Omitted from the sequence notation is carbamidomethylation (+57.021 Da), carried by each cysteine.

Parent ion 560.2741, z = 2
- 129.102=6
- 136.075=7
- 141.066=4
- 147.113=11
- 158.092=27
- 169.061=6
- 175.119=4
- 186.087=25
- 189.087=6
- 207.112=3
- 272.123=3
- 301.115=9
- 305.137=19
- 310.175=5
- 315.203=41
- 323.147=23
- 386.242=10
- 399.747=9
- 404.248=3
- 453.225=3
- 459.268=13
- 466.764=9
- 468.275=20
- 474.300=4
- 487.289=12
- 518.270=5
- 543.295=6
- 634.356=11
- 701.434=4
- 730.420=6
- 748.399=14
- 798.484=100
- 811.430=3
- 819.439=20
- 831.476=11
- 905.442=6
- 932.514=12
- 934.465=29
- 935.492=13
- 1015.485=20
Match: NADANFTAPAK
Estimated confidence: 99%
Mods: none
Calculated monoisotopic mass: 1118.5356 Da
Share of listed intensity explained: 41%
Observed mass: 1118.534 Da
Peaks accounted for:
y1-H2O	129.10
y1	147.11
a2	158.09
b2-NH3	169.06
b2	186.09
b3	301.12
y3	315.20
y4	386.24
y5	487.29
y6	634.36
y7	748.40
y8	819.44
y9	934.47

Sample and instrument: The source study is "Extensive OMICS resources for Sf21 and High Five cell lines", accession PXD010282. Species in the dataset: Spodoptera frugiperda and Trichoplusia ni. The peptides come from proteins digested with trypsin. The software merged each recognised isotope cluster into one peak at charge 1.